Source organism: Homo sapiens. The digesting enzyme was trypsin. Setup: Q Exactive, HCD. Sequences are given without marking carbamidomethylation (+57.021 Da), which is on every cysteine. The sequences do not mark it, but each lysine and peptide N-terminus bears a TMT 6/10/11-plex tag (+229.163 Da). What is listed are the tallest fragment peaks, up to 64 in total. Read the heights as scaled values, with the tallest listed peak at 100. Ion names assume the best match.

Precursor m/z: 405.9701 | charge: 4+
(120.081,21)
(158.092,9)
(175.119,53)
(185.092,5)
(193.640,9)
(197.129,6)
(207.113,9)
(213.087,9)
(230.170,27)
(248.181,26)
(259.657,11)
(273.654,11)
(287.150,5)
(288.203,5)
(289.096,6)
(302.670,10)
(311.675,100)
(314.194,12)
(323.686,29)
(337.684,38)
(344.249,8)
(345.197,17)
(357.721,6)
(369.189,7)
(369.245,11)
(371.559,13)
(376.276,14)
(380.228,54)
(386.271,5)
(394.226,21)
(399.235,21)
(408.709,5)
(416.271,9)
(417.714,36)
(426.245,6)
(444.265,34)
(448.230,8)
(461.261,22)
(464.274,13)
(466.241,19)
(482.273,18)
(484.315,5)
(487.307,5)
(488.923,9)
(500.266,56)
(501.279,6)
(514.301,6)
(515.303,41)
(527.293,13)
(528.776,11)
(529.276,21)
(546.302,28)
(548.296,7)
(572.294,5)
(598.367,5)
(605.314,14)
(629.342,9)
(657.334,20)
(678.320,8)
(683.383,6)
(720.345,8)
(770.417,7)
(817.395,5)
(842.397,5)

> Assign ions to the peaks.
175.119 → y1
311.675 → y5^2
369.189 → y6^2
417.714 → y7^2
386.271 → b1
193.640 → b1^2
546.302 → b2
273.654 → b2^2
337.684 → b3^2
394.226 → b4^2
500.266 → b6^2
528.776 → b7^2
572.294 → b8^2
158.092 → y1-NH3
314.194 → y2-NH3
461.261 → y3-NH3
548.296 → y4-NH3
605.314 → y5-NH3
302.670 → y5-H2O^2
720.345 → y6-NH3
817.395 → y7-NH3
408.709 → y7-H2O^2
529.276 → b2-NH3
657.334 → b3-NH3
770.417 → b4-NH3
185.092 → internal PD-CO
213.087 → internal PD
289.096 → internal CQ
448.230 → internal GSFR
120.081 → imm F
230.170 → whole tag

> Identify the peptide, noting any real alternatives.
RCQLPDGSFRR
Confidence in the match: very high, 99%

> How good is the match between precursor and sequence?
The error is -0.3 ppm relative to the theoretical m/z of 405.9702.

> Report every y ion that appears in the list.
y1, y5, y6 and y7.

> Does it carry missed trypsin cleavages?
The enzyme failed to cut after R1 and R10, giving a count of 2.

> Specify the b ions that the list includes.
b1, b2, b3, b4, b6, b7 and b8.